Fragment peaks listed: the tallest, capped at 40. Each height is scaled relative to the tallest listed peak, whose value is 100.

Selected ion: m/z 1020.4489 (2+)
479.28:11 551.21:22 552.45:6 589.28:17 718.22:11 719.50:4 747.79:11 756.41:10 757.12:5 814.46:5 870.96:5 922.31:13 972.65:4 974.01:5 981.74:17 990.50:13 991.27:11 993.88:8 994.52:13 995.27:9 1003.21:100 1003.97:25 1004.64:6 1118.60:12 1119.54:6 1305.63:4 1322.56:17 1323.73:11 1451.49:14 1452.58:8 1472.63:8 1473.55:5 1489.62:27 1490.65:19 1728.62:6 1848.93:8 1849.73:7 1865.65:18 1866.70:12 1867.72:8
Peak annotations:
m/z 589.28: y4
m/z 718.22: y5 +E
m/z 1118.60: y9
m/z 1489.62: y12 +NQE
m/z 870.96: y14++ +ND[Cation:Na]
m/z 551.21: b4
m/z 922.31: b7 +NQE
m/z 1322.56: b11
m/z 1451.49: b12 +E
m/z 1728.62: b14 +YN
m/z 1865.65: b15 +H
m/z 1472.63: y12-NH3
m/z 1305.63: b11-NH3
m/z 1119.54: y9 isotope
m/z 1323.73: b11 isotope
m/z 1452.58: b12 isotope
m/z 1473.55: y12-NH3 isotope
m/z 1490.65: y12 isotope
m/z 1866.70: b15 isotope
Shortlist:
1. WLNDNQEASLEEYNHR with a sodium ion in place of a proton (+21.982 Da); the site is not settled (90%)
Source protein: Heat shock 70 kDa protein 4 (P11145)
Location: 583-598
Protein's organism: Trypanosoma brucei
Precursor neutral mass: 2038.883 Da

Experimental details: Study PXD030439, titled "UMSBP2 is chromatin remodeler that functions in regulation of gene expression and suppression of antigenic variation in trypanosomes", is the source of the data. The sample comes from Trypanosoma brucei. Sample conditions: material: cell lysate; treatment: affinity pull-down with TbUMSBP2 bait; extract: high-salt eluate, SDS-PAGE gel band, tryptic digest. The proteins underwent trypsin digestion. Setup: LTQ Orbitrap, CID. Fragment m/z values are accurate only to about 0.5.